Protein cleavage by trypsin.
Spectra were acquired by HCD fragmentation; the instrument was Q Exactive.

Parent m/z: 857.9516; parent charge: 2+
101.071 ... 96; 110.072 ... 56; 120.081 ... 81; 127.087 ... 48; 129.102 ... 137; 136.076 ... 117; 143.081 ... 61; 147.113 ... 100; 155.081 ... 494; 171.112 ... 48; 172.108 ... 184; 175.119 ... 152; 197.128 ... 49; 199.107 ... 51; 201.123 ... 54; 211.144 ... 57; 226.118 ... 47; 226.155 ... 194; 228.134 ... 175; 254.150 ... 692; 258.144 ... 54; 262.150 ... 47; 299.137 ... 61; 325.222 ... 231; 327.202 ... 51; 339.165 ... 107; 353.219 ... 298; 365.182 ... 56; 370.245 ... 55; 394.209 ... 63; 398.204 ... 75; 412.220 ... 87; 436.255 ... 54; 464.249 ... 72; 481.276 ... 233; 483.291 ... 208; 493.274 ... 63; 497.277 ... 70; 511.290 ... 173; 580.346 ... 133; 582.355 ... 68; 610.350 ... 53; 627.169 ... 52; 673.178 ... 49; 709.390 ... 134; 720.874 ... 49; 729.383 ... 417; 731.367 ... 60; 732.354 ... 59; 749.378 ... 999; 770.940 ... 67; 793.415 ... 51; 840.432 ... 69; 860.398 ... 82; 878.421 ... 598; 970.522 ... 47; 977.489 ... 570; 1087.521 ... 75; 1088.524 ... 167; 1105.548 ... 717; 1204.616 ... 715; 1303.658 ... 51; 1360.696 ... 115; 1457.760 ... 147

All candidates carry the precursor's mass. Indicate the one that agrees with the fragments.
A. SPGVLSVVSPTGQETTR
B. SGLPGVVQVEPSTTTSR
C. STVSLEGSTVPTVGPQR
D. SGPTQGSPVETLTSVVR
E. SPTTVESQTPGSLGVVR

SGLPGVVQVEPSTTTSR, candidate B. How many b and y ions does each candidate match? 1 for A, 15 for B, 1 for C, 1 for D and 1 for E.

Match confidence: 99%
Explained peaks: 749.38 -> y7; 1105.55 -> y10; 1204.62 -> y11; 254.15 -> int(PGV); 878.42 -> y8; 977.49 -> y9; 155.08 -> int(PG); 729.38 -> y14²⁺; 353.22 -> int(PGVV); 481.28 -> int(PGVVQ); 483.29 -> a6; 228.13 -> int(VQ); 511.29 -> b6; 1088.52 -> y10-NH3; 175.12 -> y1; 1457.76 -> y14; 580.35 -> int(PGVVQV); 1360.70 -> y13; 101.07 -> Imm-Q; 412.22 -> b5; 464.25 -> y4; 394.21 -> b5-H2O; 493.27 -> b6-H2O; 731.37 -> y7-H2O; 732.35 -> y7-NH3; 211.14 -> int(LP); 258.14 -> b3; 610.35 -> b7; 327.20 -> int(VVQ); 720.87 -> y14-NH3²⁺; 127.09 -> int(PG-CO); 171.11 -> int(GL); 262.15 -> y2